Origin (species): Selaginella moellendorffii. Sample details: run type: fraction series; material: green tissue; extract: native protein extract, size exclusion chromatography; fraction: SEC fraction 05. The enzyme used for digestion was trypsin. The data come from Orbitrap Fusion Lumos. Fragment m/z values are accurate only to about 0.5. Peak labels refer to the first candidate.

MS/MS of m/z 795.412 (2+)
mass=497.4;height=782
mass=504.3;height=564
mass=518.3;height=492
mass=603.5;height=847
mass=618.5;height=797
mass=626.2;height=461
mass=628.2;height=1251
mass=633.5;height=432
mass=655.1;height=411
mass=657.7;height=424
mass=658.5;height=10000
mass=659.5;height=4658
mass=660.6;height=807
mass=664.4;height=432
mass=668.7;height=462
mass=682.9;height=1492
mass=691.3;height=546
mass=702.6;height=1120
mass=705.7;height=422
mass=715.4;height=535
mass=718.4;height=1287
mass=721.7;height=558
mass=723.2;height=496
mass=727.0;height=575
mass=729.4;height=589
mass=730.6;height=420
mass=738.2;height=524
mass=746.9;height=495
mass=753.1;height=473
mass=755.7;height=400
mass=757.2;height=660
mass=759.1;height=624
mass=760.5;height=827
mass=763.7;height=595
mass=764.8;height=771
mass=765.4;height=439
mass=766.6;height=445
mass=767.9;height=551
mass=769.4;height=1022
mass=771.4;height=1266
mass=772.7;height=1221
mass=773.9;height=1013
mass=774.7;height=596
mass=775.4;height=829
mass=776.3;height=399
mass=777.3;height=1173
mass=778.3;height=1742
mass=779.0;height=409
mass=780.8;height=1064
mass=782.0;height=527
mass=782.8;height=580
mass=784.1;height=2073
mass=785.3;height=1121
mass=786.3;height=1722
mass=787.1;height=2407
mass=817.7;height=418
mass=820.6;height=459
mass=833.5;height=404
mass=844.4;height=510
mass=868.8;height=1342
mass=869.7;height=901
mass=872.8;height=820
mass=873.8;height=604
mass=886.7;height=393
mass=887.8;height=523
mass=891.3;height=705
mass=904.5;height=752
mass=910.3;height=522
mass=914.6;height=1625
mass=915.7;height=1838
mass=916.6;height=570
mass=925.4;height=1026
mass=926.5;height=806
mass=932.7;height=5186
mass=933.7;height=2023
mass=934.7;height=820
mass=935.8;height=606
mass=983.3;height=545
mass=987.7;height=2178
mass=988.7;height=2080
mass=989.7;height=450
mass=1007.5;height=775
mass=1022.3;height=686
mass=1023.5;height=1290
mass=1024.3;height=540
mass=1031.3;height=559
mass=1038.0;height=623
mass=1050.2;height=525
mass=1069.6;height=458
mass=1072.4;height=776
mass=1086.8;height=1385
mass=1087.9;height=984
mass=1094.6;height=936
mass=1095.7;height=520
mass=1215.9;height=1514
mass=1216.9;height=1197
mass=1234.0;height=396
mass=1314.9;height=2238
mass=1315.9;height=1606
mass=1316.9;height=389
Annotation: y6 at 658.5, b8 at 932.7, y6 13C at 659.5, y12 at 1314.9, y9 at 987.7, b8 13C at 933.7, b8-NH3 at 915.7, b8-H2O at 914.6, y12 13C at 1315.9, y11 at 1215.9, y10 at 1086.8, b6 at 718.4, y11 13C at 1216.9, y10 13C at 1087.9, b5 at 603.5, y8 at 872.8, b8-NH3 13C at 916.6, b4 at 504.3
Best candidate: FQVEVDTIPESGLR
Match confidence: secure, 99%
Also possible: none close
Monoisotopic mass: 1588.8097 Da | Explained intensity: 40% | Bonds covered: 6 of 13 | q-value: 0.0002